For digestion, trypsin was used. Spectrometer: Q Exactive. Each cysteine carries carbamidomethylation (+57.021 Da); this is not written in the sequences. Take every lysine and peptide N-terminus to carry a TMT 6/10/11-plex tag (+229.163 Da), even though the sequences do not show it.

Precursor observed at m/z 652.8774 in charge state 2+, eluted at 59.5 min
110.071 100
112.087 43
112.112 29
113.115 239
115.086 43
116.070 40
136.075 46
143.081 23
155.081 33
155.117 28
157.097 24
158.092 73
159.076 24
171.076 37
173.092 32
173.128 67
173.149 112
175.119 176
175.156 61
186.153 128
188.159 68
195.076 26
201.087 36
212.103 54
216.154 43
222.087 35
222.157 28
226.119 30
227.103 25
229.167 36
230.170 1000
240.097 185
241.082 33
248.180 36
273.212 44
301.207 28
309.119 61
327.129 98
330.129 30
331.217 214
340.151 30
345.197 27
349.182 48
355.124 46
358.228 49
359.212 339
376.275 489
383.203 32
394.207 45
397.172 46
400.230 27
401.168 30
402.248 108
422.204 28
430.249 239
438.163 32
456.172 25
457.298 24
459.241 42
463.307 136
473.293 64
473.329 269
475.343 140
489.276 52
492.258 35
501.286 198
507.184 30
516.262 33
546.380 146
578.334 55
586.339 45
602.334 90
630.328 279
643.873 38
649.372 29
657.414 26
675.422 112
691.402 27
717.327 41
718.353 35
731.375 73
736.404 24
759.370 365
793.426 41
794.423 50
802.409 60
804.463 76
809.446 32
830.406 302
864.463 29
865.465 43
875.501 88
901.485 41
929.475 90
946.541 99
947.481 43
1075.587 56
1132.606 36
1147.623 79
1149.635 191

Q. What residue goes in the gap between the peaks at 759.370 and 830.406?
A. For a gap of 71.036, the match is alanine (A), with residue mass 71.037.

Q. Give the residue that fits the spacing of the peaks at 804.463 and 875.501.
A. The residue matching the gap of 71.038 is alanine (A), residue mass 71.037.

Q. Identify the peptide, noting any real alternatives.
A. EAAQ(+0.98)EAVK (confidence 0.99)

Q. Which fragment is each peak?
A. y1+ = 376.275, y2+ = 475.343, y3+ = 546.380, y4+ = 675.422, y5+ = 804.463, y6+ = 875.501, y7+ = 946.541, b1+ = 359.212, b2+ = 430.249, b3+ = 501.286, b4+ = 630.328, b5+ = 759.370, b6+ = 830.406, b7+ = 929.475, y4-H2O+ = 657.414, a1+ = 331.217, a3+ = 473.293, a4+ = 602.334, a5+ = 731.375, a6+ = 802.409, a7+ = 901.485, p-H2O++ = 643.873, internal-AQ(+0.98)E = 330.129, internal-AAQ(+0.98)E = 401.168, intact tag = 230.170

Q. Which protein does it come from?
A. Heterogeneous nuclear ribonucleoprotein Q (SYNCRIP, O60506), residues 214 to 221 (other genes whose proteins hold it: 1).